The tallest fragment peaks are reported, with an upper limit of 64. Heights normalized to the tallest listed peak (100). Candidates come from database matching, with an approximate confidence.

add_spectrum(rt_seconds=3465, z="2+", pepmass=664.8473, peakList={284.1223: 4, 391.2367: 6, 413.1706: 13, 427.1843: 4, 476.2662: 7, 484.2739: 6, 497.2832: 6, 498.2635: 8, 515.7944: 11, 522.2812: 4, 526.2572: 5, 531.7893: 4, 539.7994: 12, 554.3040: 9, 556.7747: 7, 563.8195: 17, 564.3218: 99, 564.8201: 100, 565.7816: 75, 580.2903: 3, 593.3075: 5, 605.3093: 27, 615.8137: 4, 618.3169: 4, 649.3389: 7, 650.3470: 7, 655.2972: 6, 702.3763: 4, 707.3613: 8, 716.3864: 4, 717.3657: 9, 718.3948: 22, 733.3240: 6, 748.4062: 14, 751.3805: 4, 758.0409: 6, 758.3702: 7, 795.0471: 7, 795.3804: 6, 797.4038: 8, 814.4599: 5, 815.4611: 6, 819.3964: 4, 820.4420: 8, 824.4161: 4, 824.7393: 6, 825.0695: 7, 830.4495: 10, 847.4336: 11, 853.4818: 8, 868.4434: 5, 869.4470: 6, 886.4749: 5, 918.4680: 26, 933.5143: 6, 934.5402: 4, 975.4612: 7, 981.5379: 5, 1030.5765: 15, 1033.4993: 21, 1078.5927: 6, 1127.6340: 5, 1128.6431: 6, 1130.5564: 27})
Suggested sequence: VVPDAEIEAMVR (confidence 99%)
Calculated mass: 1327.6806 Da | Share of listed intensity explained: 32% | Source protein: EF-hand domain-containing protein (EDS130_LOCUS22227, A0A814NS07) | Position in protein: 64-75 | Precursor neutral mass: 1327.680 Da | Residues whose order the peaks leave open: A9-R12
Interpreted peaks: 476.2662 -> y4, 605.3093 -> y5, 718.3948 -> y6, 847.4336 -> y7, 918.4680 -> y8, 1033.4993 -> y9, 1130.5564 -> y10, 565.7816 -> y10²⁺, 556.7747 -> y10-H2O²⁺, 284.1223 -> int(PDA), 413.1706 -> int(PDAE), 655.2972 -> int(PDAEIE)

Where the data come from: Sample source (organism): Adineta vaga. The sample: material: whole animal soluble protein extract. The sample was digested using trypsin. MS used: timsTOF Pro.